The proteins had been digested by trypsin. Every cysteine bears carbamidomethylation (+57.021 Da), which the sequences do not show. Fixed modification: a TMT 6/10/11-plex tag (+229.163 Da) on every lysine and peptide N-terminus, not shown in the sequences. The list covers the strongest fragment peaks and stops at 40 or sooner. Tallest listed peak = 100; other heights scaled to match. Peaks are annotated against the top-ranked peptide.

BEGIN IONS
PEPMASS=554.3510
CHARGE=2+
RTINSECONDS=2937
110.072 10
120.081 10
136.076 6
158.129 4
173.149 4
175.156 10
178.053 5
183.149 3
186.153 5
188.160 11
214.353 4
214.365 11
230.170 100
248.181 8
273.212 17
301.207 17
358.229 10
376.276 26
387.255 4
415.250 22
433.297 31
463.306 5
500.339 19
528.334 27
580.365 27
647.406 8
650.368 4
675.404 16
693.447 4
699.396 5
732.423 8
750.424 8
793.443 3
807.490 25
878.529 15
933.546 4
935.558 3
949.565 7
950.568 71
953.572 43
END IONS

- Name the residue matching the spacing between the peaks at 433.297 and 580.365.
  Subtraction gives 147.068, which matches the residue mass of phenylalanine (F) (147.068).

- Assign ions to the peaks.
  y1 376.28, y2 433.30, y3 580.37, y4 693.45, y6 807.49, b1 301.21, b2 358.23, b3 415.25, b4 528.33, b5 675.40, b6 732.42, a1 273.21, a3 387.26, a4 500.34, a5 647.41, immonium F 120.08, tag ion 230.17

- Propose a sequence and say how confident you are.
  AGGLFGK
Estimated probability: 99%

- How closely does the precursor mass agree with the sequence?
  The calculated value is m/z 554.3500, and the resulting error is +1.9 ppm.